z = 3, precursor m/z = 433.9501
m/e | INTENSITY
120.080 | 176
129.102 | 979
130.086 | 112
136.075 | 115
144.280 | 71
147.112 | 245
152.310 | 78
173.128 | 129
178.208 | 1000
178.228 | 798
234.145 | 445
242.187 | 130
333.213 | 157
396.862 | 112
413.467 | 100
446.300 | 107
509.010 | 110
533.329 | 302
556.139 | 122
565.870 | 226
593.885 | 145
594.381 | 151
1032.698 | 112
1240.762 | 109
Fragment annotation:
ion	m/z
y1	147.11
y2	234.15
y3	333.21
y4	446.30
y5	533.33
y10 2+	593.89
b2	242.19
y1-H2O	129.10
y1-NH3	130.09
y10 2+ 13C	594.38
Assignment: IKLGLK(gg)SLVSK 75% / IKLGIK(gg)SLVSK 25%
Observed mass: 1298.828 Da

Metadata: Source species: Homo sapiens. Recorded for this sample: strain: HEK293T; material: cells; genotype: mysterin RING finger and RZ finger mutant (H4014N/H4509A) overexpression; extract: K-ε-GG ubiquitin remnant peptide enrichment. Protein digestion was performed with trypsin. The peptide ions were fragmented by HCD; the mass spectrometer was Orbitrap Fusion Lumos.